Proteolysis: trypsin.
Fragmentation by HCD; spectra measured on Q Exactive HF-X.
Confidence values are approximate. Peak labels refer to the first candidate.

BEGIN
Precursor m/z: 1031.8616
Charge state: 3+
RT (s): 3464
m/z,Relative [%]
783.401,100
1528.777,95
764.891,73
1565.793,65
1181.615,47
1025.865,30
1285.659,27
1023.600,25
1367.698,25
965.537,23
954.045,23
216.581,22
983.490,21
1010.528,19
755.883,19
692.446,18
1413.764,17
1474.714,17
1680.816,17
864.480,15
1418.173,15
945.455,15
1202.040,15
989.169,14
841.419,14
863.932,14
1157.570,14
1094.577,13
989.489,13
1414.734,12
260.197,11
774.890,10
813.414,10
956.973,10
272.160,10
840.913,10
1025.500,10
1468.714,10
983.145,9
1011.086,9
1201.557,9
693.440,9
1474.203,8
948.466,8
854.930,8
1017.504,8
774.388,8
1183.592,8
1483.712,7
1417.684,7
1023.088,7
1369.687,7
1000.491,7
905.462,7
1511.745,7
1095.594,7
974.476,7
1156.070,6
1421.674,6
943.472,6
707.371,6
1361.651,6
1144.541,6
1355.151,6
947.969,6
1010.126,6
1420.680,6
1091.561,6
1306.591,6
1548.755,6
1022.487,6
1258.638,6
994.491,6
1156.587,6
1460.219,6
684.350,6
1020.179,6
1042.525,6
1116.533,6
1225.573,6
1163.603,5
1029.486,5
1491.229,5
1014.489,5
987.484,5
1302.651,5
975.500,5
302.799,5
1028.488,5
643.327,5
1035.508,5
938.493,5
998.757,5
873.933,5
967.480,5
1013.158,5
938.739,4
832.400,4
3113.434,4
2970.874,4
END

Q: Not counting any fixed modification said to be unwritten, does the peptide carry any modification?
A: Negative.

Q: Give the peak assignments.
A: y2 260.197 | b3 272.160 | b11^2 643.327 | y11^2 684.350 | y5 692.446 | b12^2 707.371 | b13-H2O^2 755.883 | b13^2 764.891 | y13-H2O^2 774.388 | y13-NH3^2 774.890 | y13^2 783.401 | b14^2 813.414 | y14-NH3^2 832.400 | y14^2 840.913 | y14^2 iso1 841.419 | b15-H2O^2 854.930 | b15^2 863.932 | y7 864.480 | b16-H2O^2 947.969 | b16-NH3^2 948.466 | b16^2 956.973 | y8 965.537 | b17^2 1000.491 | b9 1010.528 | prec-H2O^3 1025.865 | y17^2 1042.525 | y9 1094.577 | y10-H2O 1163.603 | y10 1181.615 | b21^2 1201.557 | b11 1285.659 | y22^2 1355.151 | y11 1367.698 | b12 1413.764 | b24^2 1417.684 | b24^2 iso1 1418.173 | y12 1468.714 | b13-NH3 1511.745 | b13 1528.777 | y13-NH3 1548.755 | y13 1565.793 | y14 1680.816

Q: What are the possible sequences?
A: LGTINERPEFQKDPTWSETGDRYLLK (0.99)

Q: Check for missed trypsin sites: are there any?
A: Uncut after K12 and R22; total 2.

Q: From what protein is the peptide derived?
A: PAN2-PAN3 deadenylation complex subunit Pan3 (Pan3, Q640Q5), residues 787 to 812.

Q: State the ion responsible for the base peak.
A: The peak at m/z 783.401 is assigned to y13^2, which represents the last 13 residues (PTWSETGDRYLLK), charge 2+.